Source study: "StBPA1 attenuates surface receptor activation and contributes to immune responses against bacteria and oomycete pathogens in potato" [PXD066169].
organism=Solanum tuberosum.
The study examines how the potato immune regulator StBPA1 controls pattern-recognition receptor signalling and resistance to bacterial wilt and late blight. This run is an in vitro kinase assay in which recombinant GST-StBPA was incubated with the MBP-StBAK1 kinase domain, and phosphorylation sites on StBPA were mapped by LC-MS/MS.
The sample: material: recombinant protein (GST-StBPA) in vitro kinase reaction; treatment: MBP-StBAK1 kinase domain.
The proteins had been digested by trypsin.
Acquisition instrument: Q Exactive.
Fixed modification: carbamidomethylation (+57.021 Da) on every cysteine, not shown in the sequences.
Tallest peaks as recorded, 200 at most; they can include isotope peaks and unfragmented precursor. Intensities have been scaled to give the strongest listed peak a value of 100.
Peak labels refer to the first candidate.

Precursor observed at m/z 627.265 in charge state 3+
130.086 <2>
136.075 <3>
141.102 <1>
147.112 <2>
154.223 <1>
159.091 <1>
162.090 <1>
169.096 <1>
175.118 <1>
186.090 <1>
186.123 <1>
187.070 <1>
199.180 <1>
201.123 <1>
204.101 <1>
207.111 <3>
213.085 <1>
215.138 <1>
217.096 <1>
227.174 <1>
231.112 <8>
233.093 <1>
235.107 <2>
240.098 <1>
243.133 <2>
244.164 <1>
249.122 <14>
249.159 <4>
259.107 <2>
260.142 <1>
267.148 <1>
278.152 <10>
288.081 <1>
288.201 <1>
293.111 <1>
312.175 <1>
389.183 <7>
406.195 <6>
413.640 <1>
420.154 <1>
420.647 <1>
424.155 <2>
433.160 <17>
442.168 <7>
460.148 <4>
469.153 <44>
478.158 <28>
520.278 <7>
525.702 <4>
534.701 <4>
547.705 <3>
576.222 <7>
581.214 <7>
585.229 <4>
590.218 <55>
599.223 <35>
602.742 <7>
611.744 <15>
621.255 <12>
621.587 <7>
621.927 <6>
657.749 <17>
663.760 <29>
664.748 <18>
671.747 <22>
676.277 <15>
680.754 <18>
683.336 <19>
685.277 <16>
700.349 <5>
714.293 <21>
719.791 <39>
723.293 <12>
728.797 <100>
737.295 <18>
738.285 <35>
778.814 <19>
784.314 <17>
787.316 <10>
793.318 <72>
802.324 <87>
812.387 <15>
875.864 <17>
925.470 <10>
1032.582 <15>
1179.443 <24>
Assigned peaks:
147.112: y(1)
278.152: y(2)
204.101: y(3)^2+
520.278: y(4)
683.336: y(5)
812.387: y(6)
925.470: y(7)
611.744: y(10)^2+
685.277: y(11)^2+
728.797: y(12)^2+
802.324: y(13)^2+
875.864: y(14)^2+
130.086: y(1)-NH3
260.142: y(2)-H2O
389.183: y(3)-H2O
602.742: y(10)-H2O^2+
676.277: y(11)-H2O^2+
719.791: y(12)-H2O^2+
793.318: y(13)-H2O^2+
259.107: b(2)-H2O
784.314: b(7)-H2O
1179.443: b(10)-H2O
249.122: a(2)
621.255: precursor-H2O^3+
207.111: internal FS-CO
215.138: internal IE-CO
217.096: internal FS-H2O
235.107: internal FS
243.133: internal IE
293.111: internal EY
406.195: internal IEY
136.075: immonium Y
621.587: precursor-H2O^3+ M+1
Match: EFFSFSGDIEYLEMK with a calcium ion in place of two protons (+37.947 Da) (unlocalised)
How sure: probable, 90%
Lower-ranked matches: none close